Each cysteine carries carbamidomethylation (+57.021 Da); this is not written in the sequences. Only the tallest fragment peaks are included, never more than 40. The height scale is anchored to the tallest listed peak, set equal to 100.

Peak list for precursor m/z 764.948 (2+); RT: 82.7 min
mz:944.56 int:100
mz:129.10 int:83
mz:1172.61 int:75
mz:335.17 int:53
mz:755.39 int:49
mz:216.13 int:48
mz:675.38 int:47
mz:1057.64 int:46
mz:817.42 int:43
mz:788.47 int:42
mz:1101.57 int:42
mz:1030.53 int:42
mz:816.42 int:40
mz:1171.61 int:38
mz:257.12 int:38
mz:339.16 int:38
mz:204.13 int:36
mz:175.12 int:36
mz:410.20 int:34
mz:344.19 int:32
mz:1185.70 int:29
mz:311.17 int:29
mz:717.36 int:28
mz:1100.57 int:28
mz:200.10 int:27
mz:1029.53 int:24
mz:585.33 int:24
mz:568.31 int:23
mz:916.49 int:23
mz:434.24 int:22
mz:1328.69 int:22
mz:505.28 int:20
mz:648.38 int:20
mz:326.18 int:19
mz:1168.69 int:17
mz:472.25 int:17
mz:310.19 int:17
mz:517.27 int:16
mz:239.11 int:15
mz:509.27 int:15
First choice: SKQQIGVIGLAVMGK
Confidence: 99%
PTMs: none
Share of listed intensity explained: 46%
Bond coverage: 10 of 14
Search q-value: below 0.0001
Protein's organism: Bacillus atrophaeus
Precursor neutral mass: 1527.881 Da
Residues the ladder does not order: S1-K2, G6-V7, G9-L10, G14-K15
Interpreted peaks:
- 129.10: y_1-H2O
- 204.13: y_2
- 216.13: b_2
- 326.18: b_3-H2O
- 335.17: y_3
- 344.19: b_3
- 434.24: y_4
- 472.25: b_4
- 505.28: y_5
- 568.31: b_5-NH3
- 585.33: b_5
- 675.38: y_7
- 788.47: y_8
- 944.56: y_10
- 1057.64: y_11
- 1185.70: y_12
Further peaks fit a co-eluting peptide: QAGVAANVVAEINDR (2+), giving y_1 175.12, b_2 200.10, b_3 257.12, y_4 517.27, y_6 717.36, y_7 816.42, y_9 1029.53, y_10 1100.57, y_11 1171.61

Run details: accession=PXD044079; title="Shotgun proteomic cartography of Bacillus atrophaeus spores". Sample from Bacillus atrophaeus ATCC 9372. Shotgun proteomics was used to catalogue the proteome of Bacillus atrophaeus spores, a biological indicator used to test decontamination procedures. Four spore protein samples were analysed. Protease: trypsin. Recorded on Q Exactive HF.